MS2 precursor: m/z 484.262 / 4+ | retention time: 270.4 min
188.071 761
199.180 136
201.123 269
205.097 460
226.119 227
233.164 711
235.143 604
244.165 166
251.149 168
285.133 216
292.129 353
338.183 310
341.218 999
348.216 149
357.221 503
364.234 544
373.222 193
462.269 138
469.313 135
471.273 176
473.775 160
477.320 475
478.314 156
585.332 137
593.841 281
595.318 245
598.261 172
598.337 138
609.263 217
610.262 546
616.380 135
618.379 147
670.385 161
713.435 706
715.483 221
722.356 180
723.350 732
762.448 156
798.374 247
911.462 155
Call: FLTVHFPTDYPFKPPK [90%]
Formula: C97H136N20O22; Protein: Ubiquitin-conjugating enzyme E2 D1 (UBE2D1, P51668); Neutral mass: 1933.019 Da; Order not shown by the fragments: F1-H5, P7-Y10, P15-K16
Marked peaks: 244.165: y2; 341.218: y3; 469.313: y4; 616.380: y5; 713.435: y6; 357.221: y6++; 595.318: y10++; 598.337: b5; 233.164: a2; 338.183: internal-TVH; 373.222: internal-PFK

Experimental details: Derived from Homo sapiens. The sample: material: cell lysate tryptic digest; method: 1D RP UHPLC-MS/MS, 600 min gradient. The fragmentation method was HCD.